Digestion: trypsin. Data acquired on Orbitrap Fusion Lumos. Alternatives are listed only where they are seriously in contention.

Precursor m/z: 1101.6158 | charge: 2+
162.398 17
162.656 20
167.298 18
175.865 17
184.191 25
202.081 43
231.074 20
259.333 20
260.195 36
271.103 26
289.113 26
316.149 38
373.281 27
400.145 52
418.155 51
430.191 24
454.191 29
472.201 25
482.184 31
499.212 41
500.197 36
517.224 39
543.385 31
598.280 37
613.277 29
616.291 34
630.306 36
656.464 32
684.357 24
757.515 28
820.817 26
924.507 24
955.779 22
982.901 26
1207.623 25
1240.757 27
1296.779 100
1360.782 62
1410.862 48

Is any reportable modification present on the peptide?
Yes; oxidation on M13.

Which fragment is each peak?
260.195,y2
373.281,y3
543.385,y5
656.464,y6
757.515,y7
1360.782,y14
202.081,b2
289.113,b3
418.155,b4
517.224,b5
616.291,b6
1296.779,y14-CH4SO
271.103,b3-H2O
400.145,b4-H2O
499.212,b5-H2O
500.197,b5-NH3
598.280,b6-H2O
316.149,internal SEV
430.191,internal NSEV

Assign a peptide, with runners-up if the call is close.
SNSEVVLIGAGIM[+15.9949]SATLGLILK
Match confidence: confident
Alternative assignments: none